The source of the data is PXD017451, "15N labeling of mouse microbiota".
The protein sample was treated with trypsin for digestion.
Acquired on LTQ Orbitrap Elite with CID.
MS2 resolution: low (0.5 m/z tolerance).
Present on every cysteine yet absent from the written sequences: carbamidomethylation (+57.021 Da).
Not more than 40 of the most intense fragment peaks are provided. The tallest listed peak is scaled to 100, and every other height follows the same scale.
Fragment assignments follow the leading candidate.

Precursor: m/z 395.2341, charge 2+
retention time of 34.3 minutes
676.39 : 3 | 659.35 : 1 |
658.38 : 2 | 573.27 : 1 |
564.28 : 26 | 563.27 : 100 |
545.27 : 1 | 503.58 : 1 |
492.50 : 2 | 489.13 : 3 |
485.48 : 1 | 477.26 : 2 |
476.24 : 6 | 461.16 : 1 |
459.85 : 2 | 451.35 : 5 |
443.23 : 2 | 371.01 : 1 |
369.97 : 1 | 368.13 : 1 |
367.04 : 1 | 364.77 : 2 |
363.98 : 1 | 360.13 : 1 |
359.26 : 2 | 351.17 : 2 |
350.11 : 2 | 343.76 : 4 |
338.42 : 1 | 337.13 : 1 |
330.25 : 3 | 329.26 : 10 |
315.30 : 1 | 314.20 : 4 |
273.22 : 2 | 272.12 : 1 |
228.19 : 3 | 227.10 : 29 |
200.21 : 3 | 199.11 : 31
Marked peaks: y3 +GPR (329.26); y4 +F (476.24); y5 +S (563.27); y6 +I (676.39); b2 +II (227.10); b3 +S (314.20); y6-H2O (658.38); b4-H2O (443.23); a2 (199.11); y4 M+1 (477.26); y5 M+1 (564.28)
Best match: IISFGPR (confidence 99%)
Theoretical neutral mass: 788.4545 Da | Backbone bonds with an ion: 4 of 6 | Neutral mass: 788.454 Da